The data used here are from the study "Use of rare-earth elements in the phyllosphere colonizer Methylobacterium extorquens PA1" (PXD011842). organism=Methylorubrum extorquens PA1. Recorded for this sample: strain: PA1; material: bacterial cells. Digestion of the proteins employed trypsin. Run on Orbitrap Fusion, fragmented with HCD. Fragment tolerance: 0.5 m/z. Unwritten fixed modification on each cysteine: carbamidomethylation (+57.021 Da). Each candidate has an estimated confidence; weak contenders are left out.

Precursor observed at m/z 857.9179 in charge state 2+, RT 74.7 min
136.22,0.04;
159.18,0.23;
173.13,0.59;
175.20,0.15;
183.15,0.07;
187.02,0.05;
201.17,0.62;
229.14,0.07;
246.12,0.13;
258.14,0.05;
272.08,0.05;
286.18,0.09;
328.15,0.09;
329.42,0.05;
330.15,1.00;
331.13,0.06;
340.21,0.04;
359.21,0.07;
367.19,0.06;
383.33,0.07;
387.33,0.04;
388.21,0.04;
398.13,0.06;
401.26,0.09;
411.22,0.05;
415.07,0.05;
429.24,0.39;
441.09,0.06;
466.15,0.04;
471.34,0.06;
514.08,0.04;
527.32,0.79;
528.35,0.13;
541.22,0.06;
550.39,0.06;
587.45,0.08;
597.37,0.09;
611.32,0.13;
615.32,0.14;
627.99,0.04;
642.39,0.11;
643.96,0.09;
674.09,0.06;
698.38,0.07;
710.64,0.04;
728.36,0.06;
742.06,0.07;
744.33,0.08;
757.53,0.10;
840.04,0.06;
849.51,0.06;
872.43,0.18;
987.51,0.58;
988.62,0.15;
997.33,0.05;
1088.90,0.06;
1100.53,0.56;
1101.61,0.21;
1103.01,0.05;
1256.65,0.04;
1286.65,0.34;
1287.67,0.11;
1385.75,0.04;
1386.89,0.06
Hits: {"TVEVWLDDDDPALAR": "high, 99%"}
Calculated monoisotopic mass: 1713.8210 Da
Cleavages seen: 12 of 14
Protein match: Putative transcriptional regulator, TetR family (KEC54_21235, A0A1P8QQF8)
Residues: 181-195
Species: Methylorubrum extorquens
Stretches of unproven order: T1-V2, P11-A12
Annotated peaks:
m/z 159.18: imm. W
m/z 173.13: a2
m/z 175.20: y1
m/z 183.15: b2-H2O
m/z 201.17: b2
m/z 229.14: y2-NH3
m/z 246.12: y2
m/z 330.15: b3
m/z 359.21: y3
m/z 401.26: a4
m/z 411.22: b4-H2O
m/z 429.24: b4
m/z 527.32: y5
m/z 528.35: y5 M+1
m/z 587.45: a5
m/z 597.37: b5-H2O
m/z 615.32: b5
m/z 642.39: y6
m/z 643.96: y11++
m/z 728.36: b6
m/z 757.53: y7
m/z 872.43: y8
m/z 987.51: y9
m/z 988.62: y9 M+1
m/z 1100.53: y10
m/z 1101.61: y10 M+1
m/z 1286.65: y11
m/z 1287.67: y11 M+1
m/z 1385.75: y12